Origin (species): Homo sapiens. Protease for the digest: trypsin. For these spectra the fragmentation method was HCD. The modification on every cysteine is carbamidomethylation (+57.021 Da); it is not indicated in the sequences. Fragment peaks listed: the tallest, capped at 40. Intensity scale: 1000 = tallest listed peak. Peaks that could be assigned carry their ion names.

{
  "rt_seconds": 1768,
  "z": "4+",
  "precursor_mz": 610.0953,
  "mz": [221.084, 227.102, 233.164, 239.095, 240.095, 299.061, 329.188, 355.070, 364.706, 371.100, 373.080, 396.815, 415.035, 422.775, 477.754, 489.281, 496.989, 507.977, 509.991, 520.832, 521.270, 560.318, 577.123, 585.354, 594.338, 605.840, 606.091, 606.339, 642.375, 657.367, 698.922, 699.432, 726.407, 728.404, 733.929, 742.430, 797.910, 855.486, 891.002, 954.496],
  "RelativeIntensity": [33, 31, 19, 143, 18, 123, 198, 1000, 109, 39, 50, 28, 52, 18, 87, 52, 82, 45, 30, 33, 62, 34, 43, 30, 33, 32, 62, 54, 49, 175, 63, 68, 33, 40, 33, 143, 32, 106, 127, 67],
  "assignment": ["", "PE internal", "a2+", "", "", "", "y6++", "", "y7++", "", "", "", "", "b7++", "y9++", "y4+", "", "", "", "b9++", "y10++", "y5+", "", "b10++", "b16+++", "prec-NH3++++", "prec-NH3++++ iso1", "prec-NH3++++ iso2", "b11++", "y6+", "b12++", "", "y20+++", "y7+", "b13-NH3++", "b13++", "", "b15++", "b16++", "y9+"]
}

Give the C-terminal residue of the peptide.
R = arginine.

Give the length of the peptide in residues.
It has 22 residues.

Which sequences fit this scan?
FLKKKQAPVENISPEAPAGKER, 99%

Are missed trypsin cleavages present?
The chain stayed uncut after K3, K4, K5 and K20, which makes 4.

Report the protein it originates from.
Uncharacterized protein C19orf44 (C19orf44, Q9H6X5), residues 173 to 194.

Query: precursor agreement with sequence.
That is an error of +1.3 ppm, since the calculated m/z is 610.0945.